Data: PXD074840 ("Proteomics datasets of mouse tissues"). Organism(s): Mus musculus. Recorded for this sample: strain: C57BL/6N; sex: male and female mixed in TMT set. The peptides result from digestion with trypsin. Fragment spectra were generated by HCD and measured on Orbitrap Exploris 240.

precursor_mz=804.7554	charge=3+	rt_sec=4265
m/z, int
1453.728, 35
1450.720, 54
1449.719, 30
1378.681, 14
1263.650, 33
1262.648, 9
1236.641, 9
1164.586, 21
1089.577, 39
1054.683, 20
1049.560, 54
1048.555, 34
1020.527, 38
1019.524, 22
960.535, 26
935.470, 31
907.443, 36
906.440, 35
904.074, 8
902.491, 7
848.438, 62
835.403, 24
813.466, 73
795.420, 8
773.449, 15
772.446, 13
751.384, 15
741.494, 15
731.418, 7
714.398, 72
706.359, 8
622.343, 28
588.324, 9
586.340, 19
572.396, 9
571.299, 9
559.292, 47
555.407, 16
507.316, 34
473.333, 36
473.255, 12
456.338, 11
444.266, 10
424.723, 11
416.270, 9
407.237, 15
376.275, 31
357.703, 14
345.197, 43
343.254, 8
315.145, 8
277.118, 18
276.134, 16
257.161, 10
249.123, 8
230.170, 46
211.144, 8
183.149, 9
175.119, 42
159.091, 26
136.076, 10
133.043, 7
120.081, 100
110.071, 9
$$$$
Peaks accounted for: 376.275 (y1), 507.316 (y2), 622.343 (y3), 751.384 (y4), 848.438 (y5), 424.723 (y5²⁺), 935.470 (y6), 1048.555 (y7), 473.255 (b2), 586.340 (b3), 714.398 (b4), 813.466 (b5), 960.535 (b6), 1089.577 (b7), 1236.641 (b8), 120.081 (imm(F)), 230.170 (tag ion)
Best hit: (tmt)-ENLQVFEFQLSPEDMK(tmt)
ID confidence: near certain
Bond coverage: 14 of 15
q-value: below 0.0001
Source protein: Aldo-keto reductase family 1, member C12 (Akr1c12, Q91X42)
Position in protein: 279-294
Species: Mus musculus
Measured neutral mass: 2411.244 Da
Probably co-isolated: (tmt)-DVDFEAIWGAVR [z=2] - 175.119 (y1), 444.266 (b2), 559.292 (b3), 588.324 (y5), 706.359 (b4), 772.446 (y7), 835.403 (b5), 906.440 (b6), 1019.524 (b7), 1262.648 (y11)